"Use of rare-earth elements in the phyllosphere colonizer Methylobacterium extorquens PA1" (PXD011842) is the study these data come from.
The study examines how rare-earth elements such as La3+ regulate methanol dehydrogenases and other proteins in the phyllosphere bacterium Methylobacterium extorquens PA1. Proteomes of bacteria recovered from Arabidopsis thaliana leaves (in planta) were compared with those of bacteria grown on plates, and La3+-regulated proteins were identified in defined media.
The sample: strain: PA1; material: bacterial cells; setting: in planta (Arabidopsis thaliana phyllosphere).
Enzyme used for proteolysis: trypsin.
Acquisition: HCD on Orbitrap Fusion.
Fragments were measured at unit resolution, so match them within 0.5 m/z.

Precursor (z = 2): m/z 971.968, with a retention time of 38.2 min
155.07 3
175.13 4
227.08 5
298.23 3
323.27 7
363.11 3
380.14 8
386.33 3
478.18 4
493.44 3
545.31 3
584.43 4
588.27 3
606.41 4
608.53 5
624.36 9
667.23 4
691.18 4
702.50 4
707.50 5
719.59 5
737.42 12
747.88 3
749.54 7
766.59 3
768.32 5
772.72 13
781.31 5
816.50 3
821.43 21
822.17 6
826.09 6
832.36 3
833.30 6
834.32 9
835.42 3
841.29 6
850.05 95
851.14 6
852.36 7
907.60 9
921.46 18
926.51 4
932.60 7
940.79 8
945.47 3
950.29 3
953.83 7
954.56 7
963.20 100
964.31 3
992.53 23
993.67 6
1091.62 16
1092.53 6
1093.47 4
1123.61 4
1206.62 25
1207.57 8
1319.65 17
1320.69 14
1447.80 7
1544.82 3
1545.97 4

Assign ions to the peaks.
175.13 is y1 +R, 921.46 is y8, 992.53 is y9 +A, 1091.62 is y10 +V, 1206.62 is y11 +D, 1319.65 is y12 +L, 1447.80 is y13 +K, 1544.82 is y14 +P, 772.72 is y14 2+, 821.43 is y15 2+ +P, 850.05 is y16 2+ +G, 907.60 is y17 2+ +D, 624.36 is b6, 737.42 is b7 +L, 852.36 is b8 +D, 832.36 is y7-H2O, 227.08 is b2-H2O, 478.18 is b5-H2O, 606.41 is b6-H2O, 834.32 is b8-H2O, 963.20 is precursor-H2O 2+, 993.67 is y9 isotope, 1092.53 is y10 isotope, 1207.57 is y11 isotope, 1320.69 is y12 isotope

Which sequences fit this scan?
EDGPPKLDVAATC(cam)QSAQR
How sure: 0.99

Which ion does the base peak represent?
The peak at m/z 963.20 is assigned to precursor-H2O 2+, which represents the whole peptide after loss of water.

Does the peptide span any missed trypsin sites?
Yes: after K6 (1 in all).

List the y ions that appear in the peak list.
y1, y8, y9, y10, y11, y12, y13, y14, y15, y16 and y17.

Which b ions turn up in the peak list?
b6, b7 and b8.